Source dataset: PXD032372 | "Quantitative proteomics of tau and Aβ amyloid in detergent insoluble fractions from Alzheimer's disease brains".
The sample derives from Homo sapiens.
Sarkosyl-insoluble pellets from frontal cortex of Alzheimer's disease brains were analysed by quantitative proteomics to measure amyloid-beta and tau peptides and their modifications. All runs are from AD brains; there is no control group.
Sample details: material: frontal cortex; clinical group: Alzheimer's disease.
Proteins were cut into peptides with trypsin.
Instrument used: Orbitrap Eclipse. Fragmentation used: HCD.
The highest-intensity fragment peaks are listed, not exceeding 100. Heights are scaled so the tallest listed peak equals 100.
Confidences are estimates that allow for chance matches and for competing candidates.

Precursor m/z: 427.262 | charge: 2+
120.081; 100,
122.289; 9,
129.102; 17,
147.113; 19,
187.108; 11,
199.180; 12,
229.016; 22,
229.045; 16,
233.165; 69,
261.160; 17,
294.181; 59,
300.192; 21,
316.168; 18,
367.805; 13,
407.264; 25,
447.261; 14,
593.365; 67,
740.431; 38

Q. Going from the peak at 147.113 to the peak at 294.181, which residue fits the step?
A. The peaks are 147.068 apart, matching phenylalanine (F) with residue mass 147.068.

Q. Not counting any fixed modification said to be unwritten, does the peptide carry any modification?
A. No, there is none to report.

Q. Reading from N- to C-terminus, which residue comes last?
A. Lysine (K).

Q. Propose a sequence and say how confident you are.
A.
1. LFSVIFK	very strong, 99%

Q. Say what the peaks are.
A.
| m/z | ion |
|---|---|
| 120.081 | imm F |
| 233.165 | a2+ |
| 593.365 | y5+ |
| 294.181 | y2+ |
| 740.431 | y6+ |
| 407.264 | y3+ |
| 300.192 | SVI internal |
| 147.113 | y1+ |
| 261.160 | b2+ |
| 129.102 | y1-H2O+ |
| 447.261 | b4+ |
| 187.108 | SV internal |

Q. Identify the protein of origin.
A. 4'-phosphopantetheine phosphatase (PANK4, Q9NVE7), residues 761 to 767.

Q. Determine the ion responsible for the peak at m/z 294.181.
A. The peak at m/z 294.181 comes from y2+, that is, the last 2 residues (FK), charge 1+.

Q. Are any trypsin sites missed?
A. No missed sites.